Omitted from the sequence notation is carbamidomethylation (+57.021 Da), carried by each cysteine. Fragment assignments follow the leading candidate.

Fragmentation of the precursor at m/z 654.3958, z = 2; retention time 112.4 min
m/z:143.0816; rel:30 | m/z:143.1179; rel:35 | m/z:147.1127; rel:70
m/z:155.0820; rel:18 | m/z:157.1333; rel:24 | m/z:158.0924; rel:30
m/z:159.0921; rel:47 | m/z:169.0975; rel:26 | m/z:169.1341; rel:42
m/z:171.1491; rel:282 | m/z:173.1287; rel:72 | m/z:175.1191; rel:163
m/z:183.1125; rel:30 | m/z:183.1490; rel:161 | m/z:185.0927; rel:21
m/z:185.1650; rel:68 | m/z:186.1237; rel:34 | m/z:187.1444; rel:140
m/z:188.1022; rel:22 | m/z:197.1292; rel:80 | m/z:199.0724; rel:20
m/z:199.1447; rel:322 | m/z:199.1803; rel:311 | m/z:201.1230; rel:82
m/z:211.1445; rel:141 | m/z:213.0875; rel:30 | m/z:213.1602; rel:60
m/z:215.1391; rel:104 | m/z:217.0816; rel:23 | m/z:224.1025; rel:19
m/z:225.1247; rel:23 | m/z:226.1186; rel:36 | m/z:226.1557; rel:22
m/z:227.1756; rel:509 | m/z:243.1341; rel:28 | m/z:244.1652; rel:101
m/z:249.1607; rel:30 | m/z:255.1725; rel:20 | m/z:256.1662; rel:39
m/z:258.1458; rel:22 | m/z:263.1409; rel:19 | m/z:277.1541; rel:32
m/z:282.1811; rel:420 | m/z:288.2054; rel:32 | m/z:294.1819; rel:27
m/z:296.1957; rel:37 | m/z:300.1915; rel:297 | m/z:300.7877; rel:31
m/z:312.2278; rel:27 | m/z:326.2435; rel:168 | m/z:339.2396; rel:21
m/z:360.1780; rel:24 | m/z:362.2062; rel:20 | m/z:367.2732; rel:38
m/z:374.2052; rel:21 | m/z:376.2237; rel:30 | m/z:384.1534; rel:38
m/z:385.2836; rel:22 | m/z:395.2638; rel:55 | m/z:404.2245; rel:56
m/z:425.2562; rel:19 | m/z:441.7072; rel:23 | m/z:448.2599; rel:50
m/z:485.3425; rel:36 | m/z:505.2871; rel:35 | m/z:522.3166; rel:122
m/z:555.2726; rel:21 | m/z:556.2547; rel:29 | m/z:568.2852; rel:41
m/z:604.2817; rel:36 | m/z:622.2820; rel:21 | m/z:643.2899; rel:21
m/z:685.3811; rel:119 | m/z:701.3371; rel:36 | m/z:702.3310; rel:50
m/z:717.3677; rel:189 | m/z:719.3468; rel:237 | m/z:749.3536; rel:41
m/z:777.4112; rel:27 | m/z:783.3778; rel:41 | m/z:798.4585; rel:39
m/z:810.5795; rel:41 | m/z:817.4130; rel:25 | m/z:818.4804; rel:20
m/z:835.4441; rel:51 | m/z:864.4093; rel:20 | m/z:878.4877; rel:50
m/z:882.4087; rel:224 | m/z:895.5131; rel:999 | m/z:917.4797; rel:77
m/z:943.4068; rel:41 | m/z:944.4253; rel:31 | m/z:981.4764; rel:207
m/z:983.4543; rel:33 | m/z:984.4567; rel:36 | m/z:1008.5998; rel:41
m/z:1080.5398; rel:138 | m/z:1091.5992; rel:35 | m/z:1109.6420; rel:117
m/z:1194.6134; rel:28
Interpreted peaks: 158.0924 y1-NH3+, 171.1491 a2+, 175.1191 y1+, 199.1447 b2+, 282.1811 b3-H2O+, 300.1915 b3+, 374.2052 PIY internal, 395.2638 b4-H2O+, 425.2562 y3+, 448.2599 y7++, 505.2871 y4-NH3+, 522.3166 y4+, 685.3811 y5+, 798.4585 y6+, 878.4877 y7-NH3+, 895.5131 y7+, 1008.5998 y8+, 1109.6420 y9+
Peptide: VVTIPIYPLHR 99%
Theoretical neutral mass: 1306.7761 Da | Mass error: +0.7 ppm | Bond coverage: 8 of 10 | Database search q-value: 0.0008 | Source protein: Cytochrome P450 3A18 (Cyp3a18, Q64581) | Protein's organism: Rattus norvegicus | Observed mass: 1306.777 Da | Cleavage: one end was not made by the enzyme | Order not fixed by the main ion series: L9-H10

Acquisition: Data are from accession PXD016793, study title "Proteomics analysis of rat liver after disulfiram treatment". The material is from Rattus norvegicus. The study asks how long-term dietary disulfiram changes the liver proteome in relation to its anti-obesity effects. Male Sprague-Dawley rats were fed standard diet alone or supplemented with a low or high dose of disulfiram for 12 weeks (8 per group). Livers were analysed by label-free proteomics. Conditions of this sample: strain: Sprague-Dawley; material: liver; treatment: disulfiram; dose: 100 mg/kg body weight; medium: standard diet; time: 12 weeks. Proteolysis was carried out with trypsin. These are HCD spectra acquired on Q Exactive.